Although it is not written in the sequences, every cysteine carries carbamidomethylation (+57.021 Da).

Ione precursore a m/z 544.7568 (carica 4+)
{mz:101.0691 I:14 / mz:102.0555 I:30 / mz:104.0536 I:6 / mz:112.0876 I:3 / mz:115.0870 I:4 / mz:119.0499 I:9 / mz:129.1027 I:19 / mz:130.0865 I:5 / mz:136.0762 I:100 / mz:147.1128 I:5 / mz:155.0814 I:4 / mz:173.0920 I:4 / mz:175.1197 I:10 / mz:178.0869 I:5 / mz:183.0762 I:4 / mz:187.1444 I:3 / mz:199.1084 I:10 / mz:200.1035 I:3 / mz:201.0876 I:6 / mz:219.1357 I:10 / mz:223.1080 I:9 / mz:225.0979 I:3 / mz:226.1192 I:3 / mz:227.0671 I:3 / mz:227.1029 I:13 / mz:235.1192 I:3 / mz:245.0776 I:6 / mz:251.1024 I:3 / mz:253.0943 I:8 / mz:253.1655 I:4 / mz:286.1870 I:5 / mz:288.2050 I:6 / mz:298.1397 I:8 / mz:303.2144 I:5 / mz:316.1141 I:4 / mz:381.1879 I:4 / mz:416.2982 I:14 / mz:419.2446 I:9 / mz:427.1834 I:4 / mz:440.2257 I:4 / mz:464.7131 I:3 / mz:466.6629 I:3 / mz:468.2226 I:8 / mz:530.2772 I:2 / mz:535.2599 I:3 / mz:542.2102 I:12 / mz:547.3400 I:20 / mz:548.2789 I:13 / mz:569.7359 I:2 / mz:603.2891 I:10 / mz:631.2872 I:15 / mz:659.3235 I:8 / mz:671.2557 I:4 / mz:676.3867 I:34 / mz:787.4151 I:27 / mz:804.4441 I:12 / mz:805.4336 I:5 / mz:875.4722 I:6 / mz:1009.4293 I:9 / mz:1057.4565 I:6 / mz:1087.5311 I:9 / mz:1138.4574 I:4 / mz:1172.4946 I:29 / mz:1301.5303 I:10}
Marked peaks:
- y1 +K, 147.11
- y2 +R, 303.21
- y3 +L, 416.30
- y4 +M, 547.34
- y5 +E, 676.39
- y6 +Q, 804.44
- y7 +A, 875.47
- b2 +YS, 251.10
- b5 +KDH, 631.29
- b8++ +PEA, 464.71
- b9 +E, 1057.46
- b10 +D, 1172.49
- b11 +E, 1301.53
- y1-H2O, 129.10
- y1-NH3, 130.09
- y2-NH3, 286.19
- y6-NH3, 787.42
- a2, 223.11
- a5, 603.29
- int EA-CO, 173.09
- int EA-H2O, 183.08
- int PE-CO, 199.11
- int AQ, 200.10
- int EA, 201.09
- int DH-CO, 225.10
- int ED-H2O, 227.07
- int PE, 227.10
- int HP, 235.12
- int ED, 245.08
- int DH, 253.09
- int PEA, 298.14
- int AED, 316.11
- int KDH, 381.19
- int PEAE, 427.18
- int SKDH, 468.22
- int EMLR, 530.28
- int PEAED, 542.21
- int PEAEDE, 671.26
- immonium E, 102.06
- immonium M, 104.05
- immonium R-NH3, 112.09
- immonium Y, 136.08
Proposed peptide: YSKDHPEAEDEAQEMLRK (secure)
PTMs: none; Chemical formula: C91H142N26O34S; Explained intensity: 78%; Backbone bonds with an ion: 12 of 17; Precursor neutral mass: 2174.998 Da; Residues the ladder does not order: Y1-S2, K3-H5, P6-A8

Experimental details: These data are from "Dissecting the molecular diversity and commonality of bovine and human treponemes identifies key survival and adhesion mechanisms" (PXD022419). The sample: material: cell pellet. Protease used: trypsin. Instrument for these spectra: Q Exactive.